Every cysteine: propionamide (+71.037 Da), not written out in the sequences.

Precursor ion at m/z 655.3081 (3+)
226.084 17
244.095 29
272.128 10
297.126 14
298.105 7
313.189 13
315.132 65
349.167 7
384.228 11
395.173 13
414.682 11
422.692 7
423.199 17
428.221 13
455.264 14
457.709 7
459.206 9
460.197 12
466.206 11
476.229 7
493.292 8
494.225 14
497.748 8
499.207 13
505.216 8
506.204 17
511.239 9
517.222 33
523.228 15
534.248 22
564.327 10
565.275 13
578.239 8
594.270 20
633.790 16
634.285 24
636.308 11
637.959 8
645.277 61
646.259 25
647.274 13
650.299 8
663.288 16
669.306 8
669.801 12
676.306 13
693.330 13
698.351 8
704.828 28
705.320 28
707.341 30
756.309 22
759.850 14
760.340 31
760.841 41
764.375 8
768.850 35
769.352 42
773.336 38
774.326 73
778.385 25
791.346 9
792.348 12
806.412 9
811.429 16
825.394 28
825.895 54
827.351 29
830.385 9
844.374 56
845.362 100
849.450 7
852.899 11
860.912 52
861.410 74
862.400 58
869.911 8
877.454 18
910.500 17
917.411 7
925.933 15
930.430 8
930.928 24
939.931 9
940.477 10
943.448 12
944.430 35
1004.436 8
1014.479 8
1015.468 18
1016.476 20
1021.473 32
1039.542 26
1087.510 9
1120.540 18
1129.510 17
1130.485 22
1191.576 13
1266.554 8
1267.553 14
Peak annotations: 226.084 b2-H2O, 244.095 b2, 298.105 b3-NH3, 313.189 int AIQ, 315.132 b3, 349.167 y2, 384.228 int AIQA, 422.692 y7(2+), 423.199 int HDAV, 428.221 b4, 460.197 y3-NH3, 511.239 b10(2+), 517.222 y4-NH3, 534.248 y4, 633.790 y11(2+), 645.277 y5, 669.306 y12(2+), 698.351 b7, 704.828 y13(2+), 756.309 y6-NH3, 759.850 y14-H2O(2+), 760.340 y14-NH3(2+), 760.841 y14-NH3(2+) 13C, 768.850 y14(2+), 769.352 y14(2+) 13C, 773.336 y6, 825.394 y15(2+), 825.895 y15(2+) 13C, 827.351 y7-NH3, 844.374 y7, 860.912 y16(2+), 861.410 y16(2+) 13C, 943.448 y8, 1004.436 b10-NH3, 1014.479 y9, 1021.473 b10, 1120.540 b11, 1129.510 y10, 1191.576 b12, 1266.554 y11
Top hit: NEAIQAAHDAVAQE(-18.01)GQCR, probability 75%
Neutral mass: 1962.902 Da

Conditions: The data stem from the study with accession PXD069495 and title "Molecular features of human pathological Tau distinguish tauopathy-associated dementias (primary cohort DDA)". Derived from Homo sapiens. Experimental condition: material: cerebral cortex; clinical group: chronic traumatic encephalopathy; extract: sarkosyl-insoluble fraction. Digest: trypsin. Analysis was carried out on timsTOF Pro.